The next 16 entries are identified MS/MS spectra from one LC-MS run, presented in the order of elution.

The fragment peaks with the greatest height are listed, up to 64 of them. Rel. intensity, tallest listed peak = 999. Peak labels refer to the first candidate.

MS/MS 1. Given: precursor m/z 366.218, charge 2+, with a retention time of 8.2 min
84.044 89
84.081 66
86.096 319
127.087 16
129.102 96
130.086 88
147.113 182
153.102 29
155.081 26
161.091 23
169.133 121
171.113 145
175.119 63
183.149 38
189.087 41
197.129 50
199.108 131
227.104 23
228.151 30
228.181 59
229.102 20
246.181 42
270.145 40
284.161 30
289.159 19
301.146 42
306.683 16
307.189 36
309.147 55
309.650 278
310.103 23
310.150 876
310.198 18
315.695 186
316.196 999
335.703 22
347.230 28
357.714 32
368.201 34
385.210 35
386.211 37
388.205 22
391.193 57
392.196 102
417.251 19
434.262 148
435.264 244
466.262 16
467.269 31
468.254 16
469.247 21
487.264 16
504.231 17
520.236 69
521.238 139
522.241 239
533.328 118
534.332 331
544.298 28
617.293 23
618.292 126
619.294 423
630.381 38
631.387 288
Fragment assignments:
  84.081 immonium K-NH3
  129.102 y1-H2O
  130.086 y1-NH3
  147.113 y1
  171.113 a2
  199.108 b2
  246.181 y2
  315.695 y6^2+
  347.230 y3
  385.210 b4
  434.262 y4
  533.328 y5
  630.381 y6
Best candidate: TPVSTVK, near certain, 99%
Formula: C32H58N8O11
Stretches of unproven order: none

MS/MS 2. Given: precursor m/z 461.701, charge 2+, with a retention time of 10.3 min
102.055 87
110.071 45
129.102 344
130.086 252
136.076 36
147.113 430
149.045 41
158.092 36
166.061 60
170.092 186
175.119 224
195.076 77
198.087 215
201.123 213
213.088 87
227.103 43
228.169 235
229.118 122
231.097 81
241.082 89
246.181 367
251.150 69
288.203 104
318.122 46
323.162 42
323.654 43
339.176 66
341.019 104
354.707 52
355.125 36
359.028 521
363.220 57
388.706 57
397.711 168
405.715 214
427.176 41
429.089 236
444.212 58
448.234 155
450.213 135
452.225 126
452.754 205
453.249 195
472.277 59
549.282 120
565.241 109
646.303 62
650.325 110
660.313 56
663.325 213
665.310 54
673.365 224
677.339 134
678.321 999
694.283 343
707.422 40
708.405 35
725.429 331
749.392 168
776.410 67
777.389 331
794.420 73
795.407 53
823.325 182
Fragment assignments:
  102.055 immonium E
  158.092 y1-NH3
  175.119 y1
  201.123 a2
  229.118 b2
  450.213 y4
  565.241 y5
  694.283 y6
  823.325 y7
Best candidate: VEEDGSMR, very likely, 90%
Formula: C35H59N11O16S
Stretches of unproven order: G5-M7

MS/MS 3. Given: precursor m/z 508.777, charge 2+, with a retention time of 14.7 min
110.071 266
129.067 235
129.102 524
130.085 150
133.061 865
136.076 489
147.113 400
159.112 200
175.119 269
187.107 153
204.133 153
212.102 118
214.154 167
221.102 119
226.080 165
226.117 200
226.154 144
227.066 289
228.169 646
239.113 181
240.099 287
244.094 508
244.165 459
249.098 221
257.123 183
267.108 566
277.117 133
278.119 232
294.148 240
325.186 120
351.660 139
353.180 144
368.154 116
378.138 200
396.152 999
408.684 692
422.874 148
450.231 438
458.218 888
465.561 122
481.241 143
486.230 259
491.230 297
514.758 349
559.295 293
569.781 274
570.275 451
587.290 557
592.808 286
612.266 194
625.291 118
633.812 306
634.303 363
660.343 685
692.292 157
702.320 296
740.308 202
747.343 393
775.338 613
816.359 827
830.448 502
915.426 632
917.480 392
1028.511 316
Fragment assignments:
  159.112 a2
  175.119 y1
  187.107 b2
  226.117 b3-H2O
  559.295 y5
  660.343 y6
  830.448 y8
  917.480 y9
Best candidate: VSGLTNAQAR, very likely, 90%
Formula: C41H73N15O15
Stretches of unproven order: G3-L4, N6-A9

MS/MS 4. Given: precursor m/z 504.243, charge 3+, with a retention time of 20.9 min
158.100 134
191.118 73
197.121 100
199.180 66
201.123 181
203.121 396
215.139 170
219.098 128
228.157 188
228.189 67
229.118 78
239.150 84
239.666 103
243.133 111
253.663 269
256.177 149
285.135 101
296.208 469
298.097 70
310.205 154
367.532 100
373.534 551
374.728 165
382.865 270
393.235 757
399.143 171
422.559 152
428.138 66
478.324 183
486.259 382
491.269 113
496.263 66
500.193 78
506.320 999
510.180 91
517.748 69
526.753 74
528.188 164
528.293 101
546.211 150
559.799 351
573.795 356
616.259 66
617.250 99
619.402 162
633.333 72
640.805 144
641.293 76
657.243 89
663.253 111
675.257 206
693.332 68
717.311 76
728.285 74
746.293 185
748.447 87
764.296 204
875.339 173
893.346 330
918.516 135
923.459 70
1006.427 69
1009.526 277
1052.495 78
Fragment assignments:
  203.121 a2
  517.748 y9-H2O^2+
  526.753 y9^2+
  640.805 y11^2+
  641.293 b6-H2O
  923.459 y8
  1052.495 y9
Best candidate: MVDIEAC[Carbamidomethyl]AHTVHK, very likely, 90%
Formula: C63H103N19O20S2
Stretches of unproven order: M1-V2, D3-I4, A6-K13

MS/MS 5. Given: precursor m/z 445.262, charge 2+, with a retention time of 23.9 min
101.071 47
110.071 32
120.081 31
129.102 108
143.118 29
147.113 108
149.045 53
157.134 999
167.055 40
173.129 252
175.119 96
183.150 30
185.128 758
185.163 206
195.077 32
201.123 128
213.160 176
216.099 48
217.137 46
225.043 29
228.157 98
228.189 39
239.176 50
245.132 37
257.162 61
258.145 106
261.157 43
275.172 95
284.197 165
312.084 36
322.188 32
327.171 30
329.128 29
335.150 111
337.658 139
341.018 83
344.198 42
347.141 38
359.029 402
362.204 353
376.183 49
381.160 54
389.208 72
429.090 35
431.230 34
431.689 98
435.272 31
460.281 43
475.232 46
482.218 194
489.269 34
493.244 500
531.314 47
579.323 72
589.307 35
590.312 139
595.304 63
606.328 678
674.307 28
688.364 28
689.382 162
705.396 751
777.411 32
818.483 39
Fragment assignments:
  101.071 immonium Q
  129.102 y1-H2O
  147.113 y1
  157.134 a2
  185.128 b2
  185.163 int(LV-CO)
  213.160 int(LV)
  216.099 int(SQ)
  217.137 int(LM-CO)
  245.132 int(LM)
  257.162 y2-H2O
  258.145 y2-NH3
  275.172 y2
  284.197 b3
  329.128 int(MSQ-H2O)
  344.198 int(VLM)
  347.141 int(MSQ)
  362.204 y3
  431.230 int(VLMS)
  475.232 y4-H2O
  493.244 y4
  589.307 y5-NH3
  606.328 y5
  688.364 y6-NH3
  705.396 y6
  818.483 y7
Best candidate: ALVLMSQK, near certain, 99%
Formula: C39H72N10O11S
Stretches of unproven order: none

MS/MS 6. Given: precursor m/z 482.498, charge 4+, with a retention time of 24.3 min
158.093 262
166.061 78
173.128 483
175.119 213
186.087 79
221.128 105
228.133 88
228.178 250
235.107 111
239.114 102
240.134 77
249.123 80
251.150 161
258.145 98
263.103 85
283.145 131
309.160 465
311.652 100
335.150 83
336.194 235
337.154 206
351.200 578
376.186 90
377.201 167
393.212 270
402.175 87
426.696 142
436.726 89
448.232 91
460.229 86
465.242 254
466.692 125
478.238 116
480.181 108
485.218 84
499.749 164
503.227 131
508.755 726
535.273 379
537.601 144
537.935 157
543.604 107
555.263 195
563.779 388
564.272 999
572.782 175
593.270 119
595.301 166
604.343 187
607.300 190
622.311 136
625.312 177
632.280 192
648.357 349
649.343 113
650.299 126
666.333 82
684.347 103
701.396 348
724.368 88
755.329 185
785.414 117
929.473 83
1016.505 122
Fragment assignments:
  158.093 a2
  186.087 b2
  221.128 int(TF-CO)
  228.133 int(VQ)
  239.114 int(HT)
  249.123 int(TF)
  251.150 int(IH)
  258.145 y2-H2O
  377.201 y3
  393.212 y7^2+
  436.726 y8^2+
  448.232 y4
  465.242 y9^2+
  478.238 parent-NH3^4+
  499.749 b9^2+
  508.755 y10^2+
  535.273 y5
  543.604 y15^3+
  563.779 y11-H2O^2+
  564.272 y11-NH3^2+
  572.782 y11^2+
  622.311 y12^2+
  648.357 y6
  666.333 b6-H2O
  684.347 b6
  785.414 y7
  929.473 y9
  1016.505 y10
Best candidate: NAIHTFVQSGSHLSATEK, near certain, 99%
Formula: C83H131N25O28
Stretches of unproven order: N1-A2, H4-F6, T16-K18

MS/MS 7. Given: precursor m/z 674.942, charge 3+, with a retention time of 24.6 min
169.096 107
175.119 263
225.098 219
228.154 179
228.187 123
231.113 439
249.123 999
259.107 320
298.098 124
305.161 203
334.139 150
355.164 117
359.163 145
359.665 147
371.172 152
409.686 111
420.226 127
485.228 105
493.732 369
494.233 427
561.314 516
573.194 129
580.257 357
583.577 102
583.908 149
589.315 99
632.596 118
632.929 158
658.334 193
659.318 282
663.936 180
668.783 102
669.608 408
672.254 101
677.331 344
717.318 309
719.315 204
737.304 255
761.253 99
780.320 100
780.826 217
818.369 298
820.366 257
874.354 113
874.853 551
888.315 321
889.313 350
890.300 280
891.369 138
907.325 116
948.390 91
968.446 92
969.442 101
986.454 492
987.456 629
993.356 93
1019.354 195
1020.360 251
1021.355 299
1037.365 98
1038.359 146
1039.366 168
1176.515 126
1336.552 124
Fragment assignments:
  249.123 a2
  259.107 b2-H2O
  334.139 b3
  359.163 y5^2+
  409.686 y6^2+
  420.226 y3
  493.732 y8^2+
  494.233 y8^2+ isotope
  580.257 y4
  717.318 y5
  818.369 y6
  888.315 b8-H2O
  889.313 b8-H2O isotope
  968.446 y8-H2O
  969.442 y8-H2O isotope
  986.454 y8
  1019.354 b9-H2O
  1037.365 b9
Best candidate: EFGMSHC[Carbamidomethyl]GMPATHC[Carbamidomethyl]C[Carbamidomethyl]LK, very likely, 90%
Formula: C82H127N25O25S5
Stretches of unproven order: E1-G3, M4-M9, P10-A11, C15-K17

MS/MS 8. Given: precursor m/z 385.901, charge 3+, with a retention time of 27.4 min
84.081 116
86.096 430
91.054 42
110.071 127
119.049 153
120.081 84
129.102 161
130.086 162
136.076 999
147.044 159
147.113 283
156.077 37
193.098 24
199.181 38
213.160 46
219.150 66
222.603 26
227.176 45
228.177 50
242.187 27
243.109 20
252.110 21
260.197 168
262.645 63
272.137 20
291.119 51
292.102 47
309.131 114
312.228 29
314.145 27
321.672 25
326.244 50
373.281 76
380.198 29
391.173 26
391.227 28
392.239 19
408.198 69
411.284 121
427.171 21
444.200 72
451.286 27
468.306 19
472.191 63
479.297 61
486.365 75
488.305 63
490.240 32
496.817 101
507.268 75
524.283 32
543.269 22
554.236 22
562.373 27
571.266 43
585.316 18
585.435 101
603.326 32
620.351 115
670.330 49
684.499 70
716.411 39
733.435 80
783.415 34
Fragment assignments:
  84.081 immonium K-NH3
  86.096 immonium L/I
  110.071 immonium H
  129.102 y1-H2O
  130.086 y1-NH3
  136.076 immonium Y
  147.113 y1
  193.098 a2
  199.181 int(LL-CO)
  213.160 int(VL)
  227.176 int(LL)
  242.187 y2-H2O
  252.110 int(NH)
  260.197 y2
  309.131 int(GNH)
  312.228 int(VVL)
  326.244 int(VLL)
  373.281 y3
  408.198 int(GNHV)
  411.284 y7^2+
  444.200 a4
  468.306 y8^2+
  472.191 b4
  486.365 y4
  488.305 y9-NH3^2+
  496.817 y9^2+
  543.269 a5
  554.236 b5-NH3
  571.266 b5
  585.435 y5
  670.330 b6
  684.499 y6
  783.415 b7
Best candidate: YGNHVVLLLK, near certain, 99%
Formula: C55H90N14O13
Stretches of unproven order: none

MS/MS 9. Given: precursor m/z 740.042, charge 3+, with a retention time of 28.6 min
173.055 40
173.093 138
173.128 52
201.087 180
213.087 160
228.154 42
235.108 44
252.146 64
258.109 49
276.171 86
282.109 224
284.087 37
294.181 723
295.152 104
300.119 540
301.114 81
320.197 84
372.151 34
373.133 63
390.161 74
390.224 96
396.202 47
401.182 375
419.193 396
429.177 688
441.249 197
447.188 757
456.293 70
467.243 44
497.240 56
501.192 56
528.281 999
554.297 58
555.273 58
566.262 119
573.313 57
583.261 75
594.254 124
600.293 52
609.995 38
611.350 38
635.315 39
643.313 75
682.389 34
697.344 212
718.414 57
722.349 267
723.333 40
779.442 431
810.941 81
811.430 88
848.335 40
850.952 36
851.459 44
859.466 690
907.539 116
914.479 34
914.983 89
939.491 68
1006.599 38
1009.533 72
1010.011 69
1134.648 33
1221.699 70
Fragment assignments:
  173.093 a2
  201.087 b2
  258.109 b3
  301.114 int(GDQ)
  373.133 b4
  390.224 y7^2+
  456.293 y4
  497.240 int(PGENV)
  501.192 b5
  611.350 y11^2+
  682.389 y6
  779.442 y7
  810.941 y15^2+
  850.952 y16-NH3^2+
  851.459 y16-NH3^2+ isotope
  859.466 y16^2+
  907.539 y8
  914.479 y17-H2O^2+
  914.983 y17-NH3^2+
  1006.599 y9
  1221.699 y11
Best candidate: AEGDQPGENVSQVKPPEAPLR, near certain, 99%
Formula: C94H152N28O34
Stretches of unproven order: A1-E2, G7-V10, S11-Q12, P16-E17, A18-R21

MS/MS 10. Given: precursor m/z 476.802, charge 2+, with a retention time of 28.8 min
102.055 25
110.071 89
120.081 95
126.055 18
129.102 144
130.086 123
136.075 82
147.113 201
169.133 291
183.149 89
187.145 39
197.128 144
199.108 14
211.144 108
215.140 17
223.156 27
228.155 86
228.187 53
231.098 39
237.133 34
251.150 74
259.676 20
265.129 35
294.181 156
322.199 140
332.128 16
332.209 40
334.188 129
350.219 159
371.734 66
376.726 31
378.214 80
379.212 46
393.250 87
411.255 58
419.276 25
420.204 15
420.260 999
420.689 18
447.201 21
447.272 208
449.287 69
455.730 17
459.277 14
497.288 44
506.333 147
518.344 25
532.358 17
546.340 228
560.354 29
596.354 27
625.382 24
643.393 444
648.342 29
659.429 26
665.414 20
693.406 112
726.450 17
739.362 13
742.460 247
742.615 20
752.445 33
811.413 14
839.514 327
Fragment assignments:
  110.071 immonium H
  120.081 immonium F
  129.102 y1-H2O
  130.086 y1-NH3
  147.113 y1
  169.133 int(PV-CO)
  183.149 a2
  197.128 int(PV)
  211.144 b2
  223.156 int(HL-CO)
  237.133 int(VH)
  251.150 int(HL)
  294.181 y2
  322.199 y5^2+
  334.188 int(PVH)
  350.219 int(VHL)
  371.734 y6^2+
  393.250 y3
  419.276 a4
  420.260 y7^2+
  447.272 b4
  449.287 int(VHLV)
  497.288 int(HLVF)
  506.333 y4
  532.358 a5
  546.340 int(PVHLV)
  560.354 b5
  643.393 y5
  659.429 b6
  693.406 int(PVHLVF)
  742.460 y6
  839.514 y7
Best candidate: IPVHLVFK, near certain, 99%
Formula: C48H77N11O9
Stretches of unproven order: none

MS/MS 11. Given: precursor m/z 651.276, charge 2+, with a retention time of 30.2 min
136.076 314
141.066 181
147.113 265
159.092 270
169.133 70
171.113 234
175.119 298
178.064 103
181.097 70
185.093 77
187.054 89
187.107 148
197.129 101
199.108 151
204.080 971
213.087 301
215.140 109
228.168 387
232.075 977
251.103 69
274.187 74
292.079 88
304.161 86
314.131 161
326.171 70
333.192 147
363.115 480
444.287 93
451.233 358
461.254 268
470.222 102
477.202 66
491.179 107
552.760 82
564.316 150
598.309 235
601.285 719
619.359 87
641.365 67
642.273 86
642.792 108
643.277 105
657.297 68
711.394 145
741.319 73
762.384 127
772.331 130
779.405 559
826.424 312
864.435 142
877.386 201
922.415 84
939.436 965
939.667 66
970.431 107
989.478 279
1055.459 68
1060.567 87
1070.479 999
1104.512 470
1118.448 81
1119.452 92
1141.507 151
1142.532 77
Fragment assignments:
  175.119 y1
  204.080 a2
  232.075 b2
  292.079 int(MC[Carbamidomethyl])
  304.161 y2
  363.115 b3
  451.233 y3
  470.222 y7^2+
  564.316 y4
  642.273 parent-H2O^2+
  762.384 y6-NH3
  779.405 y6
  922.415 y7-NH3
  939.436 y7
  1070.479 y8
  1141.507 y9
Best candidate: C[Carbamidomethyl]AMC[Carbamidomethyl]QSIFER, near certain, 99%
Formula: C52H84N16O17S3
Stretches of unproven order: Q5-S6

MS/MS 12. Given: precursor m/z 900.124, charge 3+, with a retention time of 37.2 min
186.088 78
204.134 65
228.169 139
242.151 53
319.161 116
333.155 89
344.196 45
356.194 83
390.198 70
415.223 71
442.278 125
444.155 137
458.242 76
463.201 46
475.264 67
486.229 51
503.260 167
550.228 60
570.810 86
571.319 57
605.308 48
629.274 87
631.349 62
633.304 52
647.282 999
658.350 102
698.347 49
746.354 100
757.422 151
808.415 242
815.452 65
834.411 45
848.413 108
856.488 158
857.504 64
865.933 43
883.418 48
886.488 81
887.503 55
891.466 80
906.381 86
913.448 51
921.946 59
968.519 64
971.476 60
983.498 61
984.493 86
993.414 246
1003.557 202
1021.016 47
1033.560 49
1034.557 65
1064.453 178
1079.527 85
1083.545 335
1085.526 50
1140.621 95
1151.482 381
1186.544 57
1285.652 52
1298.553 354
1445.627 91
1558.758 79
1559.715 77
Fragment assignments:
  415.223 int(VVSE)
  442.278 y4
  570.810 y10^2+
  571.319 y5
  658.350 y6
  698.347 b12^2+
  757.422 y7
  808.415 y14^2+
  848.413 b14^2+
  856.488 y8
  865.933 y15^2+
  921.946 b15^2+
  968.519 b8
  971.476 b16^2+
  1003.557 y9
  1021.016 b17^2+
  1083.545 b9
  1140.621 y10
  1558.758 b13
Best candidate: LLDRLNQDDPNTYHFVVSEPLGR, very likely, 90%
Formula: C119H184N34O38
Stretches of unproven order: L1-D8, P10-T12, P20-R23
Likely also present: AVANFFSASC[Carbamidomethyl]VPC[Carbamidomethyl]ADGK/2 at m/z 900.91, with y2 204.134, b3 242.151, y3 319.161, b4 356.194, y4 390.198, b5 503.260, y5 550.228, y6 647.282, y7 746.354, y8 906.381, y9 993.414, y10 1064.453, y11 1151.482, y12 1298.553, y13 1445.627

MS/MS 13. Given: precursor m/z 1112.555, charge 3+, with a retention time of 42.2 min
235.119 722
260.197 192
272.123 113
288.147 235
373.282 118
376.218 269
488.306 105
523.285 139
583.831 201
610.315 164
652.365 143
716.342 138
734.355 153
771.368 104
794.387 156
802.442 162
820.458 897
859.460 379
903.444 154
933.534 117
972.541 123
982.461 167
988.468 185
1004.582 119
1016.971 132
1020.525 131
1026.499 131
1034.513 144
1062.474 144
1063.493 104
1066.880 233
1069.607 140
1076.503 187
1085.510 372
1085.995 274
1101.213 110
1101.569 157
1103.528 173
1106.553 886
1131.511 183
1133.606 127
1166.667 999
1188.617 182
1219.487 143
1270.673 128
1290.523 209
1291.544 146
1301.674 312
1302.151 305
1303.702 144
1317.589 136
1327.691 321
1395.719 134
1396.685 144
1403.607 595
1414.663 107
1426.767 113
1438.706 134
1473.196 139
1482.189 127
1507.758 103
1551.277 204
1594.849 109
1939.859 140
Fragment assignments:
  235.119 b2
  260.197 y2
  288.147 b3-H2O
  373.282 y3
  488.306 y4
  583.831 y10^2+
  652.365 y11^2+
  716.342 b7-H2O
  734.355 b7
  1016.971 b18^2+
  1034.513 y27^3+
  1069.607 y9
  1076.503 b19-H2O^2+
  1085.510 b19^2+
  1106.553 parent-H2O^3+
  1166.667 y10
  1301.674 y22^2+
  1473.196 b26-H2O^2+
  1482.189 b26^2+
  1551.277 y27^2+
  1594.849 y14
Best candidate: HPAENGKPNFLNC[Carbamidomethyl]YVSGFHPPEIEIDLLK, very likely, 90%
Formula: C152H227N39O44S
Stretches of unproven order: H1-P2, A3-K7, P8-V15, S16-F18, P21-I25, L28-K29

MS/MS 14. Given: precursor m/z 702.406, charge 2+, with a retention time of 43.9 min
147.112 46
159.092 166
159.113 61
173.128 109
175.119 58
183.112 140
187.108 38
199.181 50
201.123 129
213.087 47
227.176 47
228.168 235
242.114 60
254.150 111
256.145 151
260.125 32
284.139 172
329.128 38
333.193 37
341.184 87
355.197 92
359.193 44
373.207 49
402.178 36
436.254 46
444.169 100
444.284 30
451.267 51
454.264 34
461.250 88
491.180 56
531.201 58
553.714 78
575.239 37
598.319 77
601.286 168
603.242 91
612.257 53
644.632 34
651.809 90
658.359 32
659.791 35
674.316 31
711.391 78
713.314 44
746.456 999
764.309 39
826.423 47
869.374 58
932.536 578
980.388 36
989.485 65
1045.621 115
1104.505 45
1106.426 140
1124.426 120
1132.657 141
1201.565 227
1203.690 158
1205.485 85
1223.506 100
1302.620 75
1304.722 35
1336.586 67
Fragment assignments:
  159.092 immonium W
  173.128 a2
  175.119 y1
  183.112 b2-H2O
  201.123 b2
  242.114 int(TAS-H2O)
  254.150 b3-H2O
  256.145 int(WP-CO)
  260.125 int(TAS)
  284.139 int(WP)
  341.184 b4-H2O
  359.193 b4
  373.207 int(TASL)
  451.267 y3
  454.264 b5-H2O
  658.359 b6
  746.456 y6
  932.536 y7
  1045.621 y8
  1132.657 y9
  1203.690 y10
Best candidate: VTASLWPVVYLR, near certain, 99%
Formula: C68H106N16O16
Stretches of unproven order: V1-T2, P7-V9, Y10-L11

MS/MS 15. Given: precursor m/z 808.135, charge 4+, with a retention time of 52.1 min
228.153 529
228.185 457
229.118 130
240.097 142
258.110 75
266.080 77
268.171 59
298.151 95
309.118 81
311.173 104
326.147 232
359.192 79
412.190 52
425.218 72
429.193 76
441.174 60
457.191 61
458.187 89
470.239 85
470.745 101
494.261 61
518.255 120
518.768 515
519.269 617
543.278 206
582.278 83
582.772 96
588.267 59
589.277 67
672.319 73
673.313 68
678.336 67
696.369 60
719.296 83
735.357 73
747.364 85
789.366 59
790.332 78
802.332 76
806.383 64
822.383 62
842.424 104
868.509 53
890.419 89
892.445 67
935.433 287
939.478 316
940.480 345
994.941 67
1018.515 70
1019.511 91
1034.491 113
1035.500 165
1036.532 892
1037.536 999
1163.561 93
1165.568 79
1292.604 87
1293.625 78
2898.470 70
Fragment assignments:
  311.173 b3
  326.147 int(PNN)
  359.192 y3
  425.218 b4
  429.193 y4-NH3
  441.174 int(DPNN)
  470.239 y9^2+
  470.745 y9^2+ isotope
  494.261 int(PPGIE)
  518.768 y10^2+
  519.269 y10^2+ isotope
  543.278 y5
  672.319 y6
  806.383 b7
  842.424 y8
  935.433 b8
  939.478 y9
  940.480 y9 isotope
  1018.515 y10-H2O
  1019.511 y10-NH3
  1034.491 b9
  1036.532 y10
  1037.536 y10 isotope
Best candidate: NPVNYFAEVEQLAFDPNNMPPGIEPSPDK, very likely, 90%
Formula: C145H213N35O47S
Stretches of unproven order: N1-V3, Y5-A7, E10-M19, G22-I23, P25-S26, P27-K29

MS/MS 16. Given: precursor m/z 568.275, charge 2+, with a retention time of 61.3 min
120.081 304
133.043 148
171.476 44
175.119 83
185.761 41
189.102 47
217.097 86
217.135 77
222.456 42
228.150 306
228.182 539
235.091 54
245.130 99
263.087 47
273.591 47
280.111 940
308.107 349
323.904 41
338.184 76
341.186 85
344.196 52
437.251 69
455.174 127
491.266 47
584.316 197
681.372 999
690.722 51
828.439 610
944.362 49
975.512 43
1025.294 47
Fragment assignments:
  120.081 immonium F
  133.043 a1
  175.119 y1
  217.135 int(FP-CO)
  245.130 int(FP)
  280.111 a2
  308.107 b2
  338.184 y2
  341.186 y5^2+
  344.196 int(PFV)
  437.251 y3
  455.174 b3
  491.266 int(FPFV)
  584.316 y4
  681.372 y5
  828.439 y6
  975.512 y7
Best candidate: C[Carbamidomethyl]FFPFVYR, near certain, 99%
Formula: C57H74N12O11S
Stretches of unproven order: none

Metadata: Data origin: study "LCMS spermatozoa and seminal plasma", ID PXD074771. Organism of origin: Equus caballus. Paired proteomic comparison of seminal plasma and spermatozoa fractions obtained from the same ejaculates of adult stallions. The aim is to compare abundance-based functional specialization between the two semen compartments. Ejaculates separated into seminal plasma and sperm pellet; proteins digested and analysed by Vanquish nanoLC with Orbitrap Exploris 240 in DDA mode; Sequest HT search against horse UniProt proteome, 1% FDR. Experimental condition: material: seminal plasma. Digest: trypsin. Note that fragmentation was by HCD.